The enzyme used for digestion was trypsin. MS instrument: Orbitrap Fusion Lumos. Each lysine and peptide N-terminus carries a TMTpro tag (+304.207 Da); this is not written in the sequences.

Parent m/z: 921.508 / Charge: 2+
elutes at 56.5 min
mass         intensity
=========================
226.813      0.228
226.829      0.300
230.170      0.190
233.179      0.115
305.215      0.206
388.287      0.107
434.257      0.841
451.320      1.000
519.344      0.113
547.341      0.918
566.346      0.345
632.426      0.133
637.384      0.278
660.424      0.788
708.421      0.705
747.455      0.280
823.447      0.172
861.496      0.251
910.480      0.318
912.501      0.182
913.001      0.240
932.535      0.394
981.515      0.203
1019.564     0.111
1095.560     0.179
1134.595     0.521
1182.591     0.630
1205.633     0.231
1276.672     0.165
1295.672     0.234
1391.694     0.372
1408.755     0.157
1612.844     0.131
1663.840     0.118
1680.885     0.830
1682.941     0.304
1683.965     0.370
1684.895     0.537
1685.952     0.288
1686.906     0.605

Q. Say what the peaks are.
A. 305.215 [tag ion], 434.257 [b1], 451.320 [y1], 519.344 [a2], 547.341 [b2], 566.346 [y2], 632.426 [a3], 637.384 [y3], 660.424 [b3], 708.421 [y4], 747.455 [b4], 823.447 [y5], 861.496 [b5], 910.480 [y6], 912.501 [precursor-H2O^2+], 913.001 [precursor-NH3^2+], 932.535 [b6], 981.515 [y7], 1019.564 [b7], 1095.560 [y8], 1134.595 [b8], 1182.591 [y9], 1205.633 [b9], 1276.672 [b10], 1295.672 [y10], 1391.694 [b11], 1408.755 [y11]

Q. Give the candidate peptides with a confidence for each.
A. ELISNASDAADK (confidence 0.99)

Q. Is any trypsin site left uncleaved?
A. Zero.

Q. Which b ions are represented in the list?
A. b1, b2, b3, b4, b5, b6, b7, b8, b9, b10 and b11.

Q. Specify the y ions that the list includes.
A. y1, y2, y3, y4, y5, y6, y7, y8, y9, y10 and y11.